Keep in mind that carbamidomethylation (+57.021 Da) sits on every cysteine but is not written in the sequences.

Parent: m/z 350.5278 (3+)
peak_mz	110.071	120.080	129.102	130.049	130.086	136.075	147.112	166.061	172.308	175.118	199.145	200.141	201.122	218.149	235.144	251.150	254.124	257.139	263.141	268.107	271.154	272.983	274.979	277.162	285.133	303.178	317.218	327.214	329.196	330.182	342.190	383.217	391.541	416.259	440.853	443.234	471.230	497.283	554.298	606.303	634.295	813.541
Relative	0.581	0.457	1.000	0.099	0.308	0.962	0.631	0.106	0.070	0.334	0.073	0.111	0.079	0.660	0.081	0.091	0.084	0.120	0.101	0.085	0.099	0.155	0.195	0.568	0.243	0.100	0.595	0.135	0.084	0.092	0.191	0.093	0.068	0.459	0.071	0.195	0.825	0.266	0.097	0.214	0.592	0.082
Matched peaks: {"129.10": "y1-H2O", "130.09": "y1-NH3", "136.08": "immonium Y", "147.11": "y1", "199.15": "internal-VV", "200.14": "y2-H2O", "201.12": "y2-NH3", "218.15": "y2", "235.14": "internal-YV-CO", "254.12": "b2-NH3", "263.14": "internal-YV", "271.15": "b2", "317.22": "y3", "342.19": "b3", "443.23": "b8-H2O++", "471.23": "b4", "634.30": "b5"}
Best hit: NRAEYVVAK, 99%
Calculated monoisotopic mass: 1048.5665 Da
Precursor error: -4.7 ppm
Share of listed intensity explained: 58%
Bonds covered: 7 of 8
Measured neutral mass: 1048.562 Da
Residues whose order the peaks leave open: N1-R2

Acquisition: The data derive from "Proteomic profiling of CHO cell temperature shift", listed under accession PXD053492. The specimen is from Cricetulus griseus. Sample conditions: strain: CHO-K1 (monoclonal antibody producing); material: cells; medium: SFM-II; treatment: temperature shift to 31 °C. Protein cleavage by trypsin. Instrument: Orbitrap Eclipse, HCD.